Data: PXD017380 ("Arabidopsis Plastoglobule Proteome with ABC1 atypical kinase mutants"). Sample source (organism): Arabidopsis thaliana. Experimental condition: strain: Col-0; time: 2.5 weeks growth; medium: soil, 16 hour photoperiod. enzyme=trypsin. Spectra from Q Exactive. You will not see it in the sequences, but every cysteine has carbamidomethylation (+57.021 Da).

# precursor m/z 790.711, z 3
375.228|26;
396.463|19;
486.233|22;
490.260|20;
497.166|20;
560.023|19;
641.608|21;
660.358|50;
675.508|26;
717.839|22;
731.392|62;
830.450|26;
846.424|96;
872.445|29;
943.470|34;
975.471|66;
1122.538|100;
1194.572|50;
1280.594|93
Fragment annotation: 1122.538 is y(10) | 846.424 is y(8) | 1280.594 is y(12) | 975.471 is y(9) | 731.392 is y(7) | 660.358 is y(6) | 943.470 is b(9) | 375.228 is y(3) | 486.233 is b(4) | 490.260 is y(4)
Peptide: WAEVLSADAFSAFEDAGLDDIK (prob. 0.90)
Chemical formula: C107H156N24O37
Monoisotopic mass: 2369.1063 Da
Matched intensity: 71%
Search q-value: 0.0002
Observed mass: 2369.111 Da
Residues whose order the peaks leave open: W1-V4, L5-A9, S11-A12, G17-L18, D20-K22